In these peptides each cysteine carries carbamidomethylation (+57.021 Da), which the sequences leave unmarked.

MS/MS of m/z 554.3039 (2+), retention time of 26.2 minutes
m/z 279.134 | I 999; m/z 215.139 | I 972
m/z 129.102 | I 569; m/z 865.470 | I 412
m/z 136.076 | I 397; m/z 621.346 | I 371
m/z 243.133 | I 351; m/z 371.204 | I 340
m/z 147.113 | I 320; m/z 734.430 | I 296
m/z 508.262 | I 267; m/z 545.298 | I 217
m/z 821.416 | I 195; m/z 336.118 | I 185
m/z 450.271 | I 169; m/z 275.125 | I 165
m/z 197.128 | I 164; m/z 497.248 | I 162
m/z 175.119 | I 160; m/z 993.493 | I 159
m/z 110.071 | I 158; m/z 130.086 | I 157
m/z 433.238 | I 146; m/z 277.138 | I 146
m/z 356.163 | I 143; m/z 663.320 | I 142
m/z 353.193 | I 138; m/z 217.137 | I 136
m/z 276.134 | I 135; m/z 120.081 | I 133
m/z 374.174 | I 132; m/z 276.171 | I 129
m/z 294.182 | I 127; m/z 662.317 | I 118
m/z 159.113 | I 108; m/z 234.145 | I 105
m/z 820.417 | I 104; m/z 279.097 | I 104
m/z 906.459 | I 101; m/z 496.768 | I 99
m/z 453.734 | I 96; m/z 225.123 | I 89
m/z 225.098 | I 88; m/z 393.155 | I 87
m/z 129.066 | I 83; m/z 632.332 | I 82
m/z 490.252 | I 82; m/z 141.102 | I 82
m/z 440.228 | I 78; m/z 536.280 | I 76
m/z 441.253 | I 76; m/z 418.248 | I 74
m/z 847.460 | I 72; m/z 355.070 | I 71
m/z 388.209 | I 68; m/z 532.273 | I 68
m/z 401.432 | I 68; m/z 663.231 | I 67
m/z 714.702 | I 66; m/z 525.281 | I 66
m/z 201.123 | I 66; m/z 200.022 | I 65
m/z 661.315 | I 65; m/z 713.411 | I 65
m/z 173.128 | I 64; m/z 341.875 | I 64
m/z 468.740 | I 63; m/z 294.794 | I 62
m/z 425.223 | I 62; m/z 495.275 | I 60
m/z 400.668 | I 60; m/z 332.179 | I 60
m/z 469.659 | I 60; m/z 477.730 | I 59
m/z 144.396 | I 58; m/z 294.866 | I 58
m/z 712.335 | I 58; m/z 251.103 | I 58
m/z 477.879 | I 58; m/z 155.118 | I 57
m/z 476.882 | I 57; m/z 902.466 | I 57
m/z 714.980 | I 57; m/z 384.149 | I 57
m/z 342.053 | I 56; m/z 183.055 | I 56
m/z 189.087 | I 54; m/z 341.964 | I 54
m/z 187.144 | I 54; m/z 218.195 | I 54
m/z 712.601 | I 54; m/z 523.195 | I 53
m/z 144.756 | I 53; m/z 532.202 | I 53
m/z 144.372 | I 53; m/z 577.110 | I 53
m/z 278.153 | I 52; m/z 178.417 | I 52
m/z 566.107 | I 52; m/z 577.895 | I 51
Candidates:
1) EIMILHHSK (prob. 99%)
Modified residues: none; Chemical formula: C49H82N14O13S; Theoretical neutral mass: 1106.5906 Da; Share of listed intensity explained: 41%; Bonds covered: 7 of 8; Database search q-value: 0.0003; Precursor neutral mass: 1106.593 Da; Order not fixed by the main ion series: E1-I2
Fragment ions: immonium H 110.071; y1-H2O 129.102; y1-NH3 130.086; y1 147.113; a2 215.139; b2-H2O 225.123; y2 234.145; b2 243.133; y3-H2O 353.193; b3-H2O 356.163; y3 371.204; b3 374.174; LHH internal 388.209; y7++ 433.238; y4-H2O 490.252; MILH internal 495.275; y4 508.262; precursor-H2O++ 545.298; y5 621.346; y6 734.430; y7-H2O 847.460; y7 865.470

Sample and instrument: The sample derives from Phaffia rhodozyma. Digestion enzyme: trypsin. Recorded with HCD fragmentation (instrument: Q Exactive HF-X).